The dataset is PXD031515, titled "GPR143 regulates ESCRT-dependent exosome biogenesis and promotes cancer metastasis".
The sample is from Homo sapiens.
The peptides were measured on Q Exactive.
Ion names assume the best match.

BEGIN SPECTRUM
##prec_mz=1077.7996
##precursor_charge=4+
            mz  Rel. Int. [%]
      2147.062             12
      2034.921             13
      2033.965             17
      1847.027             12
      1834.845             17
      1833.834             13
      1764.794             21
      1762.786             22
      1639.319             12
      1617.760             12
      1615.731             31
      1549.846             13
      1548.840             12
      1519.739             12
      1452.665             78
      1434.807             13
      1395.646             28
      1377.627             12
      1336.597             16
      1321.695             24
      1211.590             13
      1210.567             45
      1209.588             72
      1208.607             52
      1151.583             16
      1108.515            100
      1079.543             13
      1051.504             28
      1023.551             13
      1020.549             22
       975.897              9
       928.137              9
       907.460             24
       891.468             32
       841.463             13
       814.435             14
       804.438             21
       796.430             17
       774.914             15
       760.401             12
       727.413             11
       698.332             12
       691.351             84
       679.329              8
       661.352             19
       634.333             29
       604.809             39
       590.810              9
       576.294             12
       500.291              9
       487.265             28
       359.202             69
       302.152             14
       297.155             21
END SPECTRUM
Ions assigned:
359.202 → y3
487.265 → y4
634.333 → y5
691.351 → y6
804.438 → y7
891.468 → y8
1051.504 → y9
1108.515 → y10
1209.588 → y11
1395.646 → y12
698.332 → y12 2+
1452.665 → y13
1615.731 → y14
1762.786 → y15
1833.834 → y16
2033.965 → y18
2147.062 → y19
760.401 → b7
907.460 → b8
1020.549 → b9
1151.583 → b10
576.294 → b10 2+
1208.607 → b11
604.809 → b11 2+
1321.695 → b12
661.352 → b12 2+
1434.807 → b13
1548.840 → b14
774.914 → b14 2+
1377.627 → y12-H2O
814.435 → b15-H2O 2+
297.155 → int(PAQ)
302.152 → int(IMG)
1549.846 → b14 isotope
1834.845 → y16 isotope
Ranking: {"TAAKTTWFIMGILNPAQGFLLSLAFYGWTGC[+57.0215]SLGFQSPR": 0.99}
Mass error: -0.2 ppm
Matched intensity: 79%
Cleavages seen: 24 of 38
Source protein: G-protein coupled receptor 143 (GPR143, P51810)
Residues: 286-324
Observed mass: 4307.169 Da
Order not fixed by the main ion series: T1-W7, P15-L20, S22-L23, S37-R39